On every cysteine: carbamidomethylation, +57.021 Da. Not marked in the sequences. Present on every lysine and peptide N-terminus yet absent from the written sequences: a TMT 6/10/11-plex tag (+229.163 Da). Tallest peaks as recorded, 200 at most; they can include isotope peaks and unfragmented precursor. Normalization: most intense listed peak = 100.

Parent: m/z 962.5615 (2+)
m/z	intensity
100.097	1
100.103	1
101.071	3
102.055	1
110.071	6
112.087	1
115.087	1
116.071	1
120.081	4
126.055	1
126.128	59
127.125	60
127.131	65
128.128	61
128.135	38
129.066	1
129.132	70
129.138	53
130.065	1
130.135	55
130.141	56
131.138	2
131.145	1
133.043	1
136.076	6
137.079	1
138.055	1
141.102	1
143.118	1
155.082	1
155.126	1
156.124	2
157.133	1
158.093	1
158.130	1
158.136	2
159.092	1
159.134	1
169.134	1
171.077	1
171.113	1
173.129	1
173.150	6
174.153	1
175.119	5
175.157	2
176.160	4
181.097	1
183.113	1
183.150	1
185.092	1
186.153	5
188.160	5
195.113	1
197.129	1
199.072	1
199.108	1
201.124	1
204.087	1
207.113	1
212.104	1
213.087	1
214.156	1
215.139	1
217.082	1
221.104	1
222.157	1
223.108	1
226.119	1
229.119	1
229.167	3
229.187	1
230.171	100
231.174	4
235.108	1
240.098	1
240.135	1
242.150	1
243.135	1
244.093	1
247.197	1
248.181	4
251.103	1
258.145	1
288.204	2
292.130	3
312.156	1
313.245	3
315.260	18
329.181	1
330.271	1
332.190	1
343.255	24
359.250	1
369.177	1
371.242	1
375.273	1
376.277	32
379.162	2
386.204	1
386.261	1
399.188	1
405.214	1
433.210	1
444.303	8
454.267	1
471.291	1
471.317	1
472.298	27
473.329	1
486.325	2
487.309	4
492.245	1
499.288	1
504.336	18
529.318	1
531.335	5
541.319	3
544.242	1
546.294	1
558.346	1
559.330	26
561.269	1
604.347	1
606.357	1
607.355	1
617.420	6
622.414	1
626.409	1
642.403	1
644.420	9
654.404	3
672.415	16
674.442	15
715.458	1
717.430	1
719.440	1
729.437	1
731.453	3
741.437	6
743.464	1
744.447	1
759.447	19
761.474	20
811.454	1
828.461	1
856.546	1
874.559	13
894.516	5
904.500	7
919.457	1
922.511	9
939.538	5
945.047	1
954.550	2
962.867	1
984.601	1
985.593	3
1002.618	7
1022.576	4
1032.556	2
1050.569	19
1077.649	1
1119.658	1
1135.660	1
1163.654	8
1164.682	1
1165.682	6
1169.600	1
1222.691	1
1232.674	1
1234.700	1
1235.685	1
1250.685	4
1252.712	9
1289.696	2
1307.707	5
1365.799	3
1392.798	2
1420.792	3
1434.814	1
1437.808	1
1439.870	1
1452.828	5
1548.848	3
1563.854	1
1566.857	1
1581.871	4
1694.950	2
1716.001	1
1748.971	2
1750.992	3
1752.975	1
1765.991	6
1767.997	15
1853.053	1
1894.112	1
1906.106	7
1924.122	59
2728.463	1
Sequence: LESLSYQLSGLQK, 0.99
Mods: only the fixed ones
Elemental formula: C81[13C]8H148N18[15N]2O26
Calculated monoisotopic mass: 1923.1083 Da
Backbone bonds with an ion: 12 of 12
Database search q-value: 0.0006
Source protein: Lamin-B2 (LMNB2, Q03252)
Protein's organism: Homo sapiens
Neutral mass: 1923.108 Da
Labelled peaks:
- imm. Q, 101.07
- imm. E, 102.06
- reporter, 126.13
- reporter, 127.13
- reporter, 127.13
- reporter, 128.13
- reporter, 128.14
- reporter, 129.13
- reporter, 129.14
- reporter, 130.14
- reporter, 130.14
- reporter, 131.14
- reporter, 131.15
- imm. Y, 136.08
- imm. Y+i, 137.08
- int(GL-28), 143.12
- int(GL), 171.11
- int(SL-28), 173.13
- int(SL-18), 183.11
- int(ES-18), 199.07
- int(SL), 201.12
- int(QL-28), 214.16
- int(ES), 217.08
- int(SY-28), 223.11
- cleaved tag, 230.17
- cleaved tag+i, 231.17
- int(LSG-18), 240.14
- int(QL), 242.15
- int(SY), 251.10
- int(LSG), 258.15
- int(YQ), 292.13
- a(1), 315.26
- int(QLS), 329.18
- b(1), 343.26
- y(1)-17, 359.25
- y(1), 376.28
- int(SYQ), 379.16
- int(QLSG), 386.20
- int(YQL), 405.21
- a(2), 444.30
- b(2), 472.30
- y(2)-18, 486.33
- y(2)-17, 487.31
- int(LSYQ), 492.25
- y(2), 504.34
- a(3), 531.34
- b(3)-18, 541.32
- b(3), 559.33
- y(3), 617.42
- a(4), 644.42
- b(4)-18, 654.40
- b(4), 672.42
- y(4), 674.44
- a(5), 731.45
- b(5)-18, 741.44
- y(5)-18, 743.46
- y(5)-17, 744.45
- b(5), 759.45
- y(5), 761.47
- y(6)-18, 856.55
- y(6), 874.56
- a(6), 894.52
- b(6)-18, 904.50
- b(6), 922.51
- y(7)-18, 984.60
- y(7)-17, 985.59
- y(7), 1002.62
- a(7), 1022.58
- b(7)-18, 1032.56
- b(7), 1050.57
- a(8), 1135.66
- b(8), 1163.65
- y(8), 1165.68
- a(9), 1222.69
- b(9)-18, 1232.67
- y(9)-18, 1234.70
- y(9)-17, 1235.69
- b(9), 1250.69
- y(9), 1252.71
- b(10)-18, 1289.70
- b(10), 1307.71
- y(10), 1365.80
- a(11), 1392.80
- b(11), 1420.79
- y(11)-18, 1434.81
- y(11), 1452.83
- b(12), 1548.85
- y(12)-18, 1563.85
- y(12), 1581.87
- parent, 1924.12

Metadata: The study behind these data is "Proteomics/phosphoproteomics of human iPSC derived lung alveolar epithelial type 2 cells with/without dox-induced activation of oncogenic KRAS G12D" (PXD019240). Sample from Homo sapiens. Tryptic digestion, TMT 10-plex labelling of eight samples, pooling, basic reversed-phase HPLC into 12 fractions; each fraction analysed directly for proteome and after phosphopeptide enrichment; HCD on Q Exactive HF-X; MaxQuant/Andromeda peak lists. Conditions of this sample: strain: iPSC line with NKX2-1 GFP and SFTPC tdTomato reporters; material: iPSC-derived alveolar epithelial type 2 cells; genotype: doxycycline-inducible KRAS G12D in AAVS1; extract: whole proteome; tmt mix: doxycycline vs vehicle. Enzyme: trypsin. Instrument used: Q Exactive HF-X. Processing: isotope clusters collapsed and converted to charge 1; other peaks left as measured.